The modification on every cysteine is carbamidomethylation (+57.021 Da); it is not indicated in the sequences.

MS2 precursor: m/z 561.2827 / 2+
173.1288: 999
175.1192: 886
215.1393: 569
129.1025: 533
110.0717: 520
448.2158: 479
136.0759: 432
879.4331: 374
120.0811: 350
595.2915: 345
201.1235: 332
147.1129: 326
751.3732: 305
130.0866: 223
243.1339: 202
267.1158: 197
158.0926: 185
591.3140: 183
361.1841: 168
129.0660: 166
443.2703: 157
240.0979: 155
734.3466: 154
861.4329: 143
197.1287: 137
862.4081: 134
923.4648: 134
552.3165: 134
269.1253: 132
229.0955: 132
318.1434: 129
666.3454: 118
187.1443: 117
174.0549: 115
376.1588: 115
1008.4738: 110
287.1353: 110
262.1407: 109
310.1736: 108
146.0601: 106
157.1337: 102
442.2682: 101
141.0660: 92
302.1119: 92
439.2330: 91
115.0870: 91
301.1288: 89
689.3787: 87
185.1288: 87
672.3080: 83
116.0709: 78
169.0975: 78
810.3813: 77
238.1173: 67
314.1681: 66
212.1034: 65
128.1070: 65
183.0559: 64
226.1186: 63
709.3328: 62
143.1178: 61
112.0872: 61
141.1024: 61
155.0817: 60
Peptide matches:
- LEQW(kyn)LSGER: good
Modified residues: oxidation to kynurenine on W4
Chemical formula: C48H76N14O17
Measured neutral mass: 1120.551 Da
Labelled peaks:
mz,ion
112.0872,imm(R-17)
158.0926,y(1)-17
175.1192,y(1)
215.1393,a(2)
243.1339,b(2)
287.1353,y(2)-17
361.1841,y(3)
448.2158,y(4)
734.3466,y(6)-17
751.3732,y(6)
862.4081,y(7)-17
879.4331,y(7)
1008.4738,y(8)

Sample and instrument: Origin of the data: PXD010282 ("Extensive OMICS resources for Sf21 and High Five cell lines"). Species in the dataset: Spodoptera frugiperda and Trichoplusia ni. The digesting enzyme was trypsin. These are deconvoluted peaks, so an ion of higher charge, the precursor included, can appear at its 1+ m/z.